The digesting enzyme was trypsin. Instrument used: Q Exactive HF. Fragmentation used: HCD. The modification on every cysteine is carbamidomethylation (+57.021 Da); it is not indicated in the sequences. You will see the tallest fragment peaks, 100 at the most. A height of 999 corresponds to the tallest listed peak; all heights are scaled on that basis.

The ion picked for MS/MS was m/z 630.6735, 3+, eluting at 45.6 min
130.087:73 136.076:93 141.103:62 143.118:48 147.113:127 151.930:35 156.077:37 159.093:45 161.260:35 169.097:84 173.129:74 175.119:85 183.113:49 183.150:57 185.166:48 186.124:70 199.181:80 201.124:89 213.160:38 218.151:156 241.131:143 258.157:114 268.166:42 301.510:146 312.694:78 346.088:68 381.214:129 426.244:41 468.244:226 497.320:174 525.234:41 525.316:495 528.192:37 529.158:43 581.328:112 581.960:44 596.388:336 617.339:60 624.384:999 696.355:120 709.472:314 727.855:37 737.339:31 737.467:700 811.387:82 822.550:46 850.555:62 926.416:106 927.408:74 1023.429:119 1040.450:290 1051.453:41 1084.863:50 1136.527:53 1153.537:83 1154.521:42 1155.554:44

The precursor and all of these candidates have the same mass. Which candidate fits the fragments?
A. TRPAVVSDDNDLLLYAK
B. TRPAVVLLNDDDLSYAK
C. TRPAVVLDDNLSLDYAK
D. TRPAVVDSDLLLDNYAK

Best fit: B

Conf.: 99%
Identified fragments: 624.384 -> b6 | 737.467 -> b7 | 525.316 -> b5 | 596.388 -> a6 | 709.472 -> a7 | 1040.450 -> y9 | 468.244 -> y4 | 497.320 -> a5 | 218.151 -> y2 | 241.131 -> b2-NH3 | 381.214 -> y3 | 147.113 -> y1 | 696.355 -> y6 | 1023.429 -> y9-NH3 | 258.157 -> b2 | 581.328 -> y5 | 926.416 -> y8 | 136.076 -> imm Y | 201.124 -> y2-NH3 | 169.097 -> int(PA) | 1153.537 -> y10 | 811.387 -> y7 | 312.694 -> b6^2+ | 130.087 -> y1-NH3 | 346.088 -> int(DDD) | 141.103 -> int(PA-CO) | 850.555 -> b8 | 1136.527 -> y10-NH3 | 185.166 -> int(VL-CO) | 268.166 -> int(PAV) | 426.244 -> b4 | 213.160 -> int(VL)